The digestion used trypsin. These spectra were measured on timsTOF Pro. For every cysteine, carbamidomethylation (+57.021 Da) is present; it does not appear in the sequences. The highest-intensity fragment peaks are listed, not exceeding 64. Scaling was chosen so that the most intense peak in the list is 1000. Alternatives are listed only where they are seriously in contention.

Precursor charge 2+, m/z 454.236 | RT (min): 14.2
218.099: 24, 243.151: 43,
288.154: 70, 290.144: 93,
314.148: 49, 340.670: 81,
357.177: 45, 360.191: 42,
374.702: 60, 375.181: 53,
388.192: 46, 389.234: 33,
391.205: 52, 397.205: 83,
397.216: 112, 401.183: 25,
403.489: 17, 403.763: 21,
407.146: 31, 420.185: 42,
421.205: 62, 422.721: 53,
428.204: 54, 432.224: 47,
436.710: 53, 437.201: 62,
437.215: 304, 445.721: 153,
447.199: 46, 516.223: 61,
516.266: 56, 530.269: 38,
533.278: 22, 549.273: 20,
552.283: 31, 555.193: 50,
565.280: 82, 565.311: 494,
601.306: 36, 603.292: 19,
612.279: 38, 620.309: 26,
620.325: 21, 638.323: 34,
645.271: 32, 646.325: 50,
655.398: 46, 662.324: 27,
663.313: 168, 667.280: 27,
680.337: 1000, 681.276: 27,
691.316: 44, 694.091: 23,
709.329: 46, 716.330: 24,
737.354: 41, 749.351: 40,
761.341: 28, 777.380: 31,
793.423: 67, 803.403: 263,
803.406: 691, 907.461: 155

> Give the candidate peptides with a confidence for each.
* NLDKFDR, 99%

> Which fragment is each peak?
y(2) 290.144, y(3) 437.215, y(4) 565.311, y(5) 680.337, y(5)++ 340.670, y(6) 793.423, y(6)++ 397.216, y(3)-NH3 420.185, y(5)-H2O 662.324, y(5)-NH3 663.313, b(5)-NH3 601.306, b(6)-NH3 716.330, precursor-NH3++ 445.721, precursor 907.461

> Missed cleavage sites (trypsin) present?
Count: 1. Location: after K4.

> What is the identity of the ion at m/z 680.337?
The peak at m/z 680.337 comes from y(5), that is, the last 5 residues (DKFDR), charge 1+.

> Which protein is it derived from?
VWA domain-containing protein (CCNA_02155, A0A0H3C952), residues 54 to 60.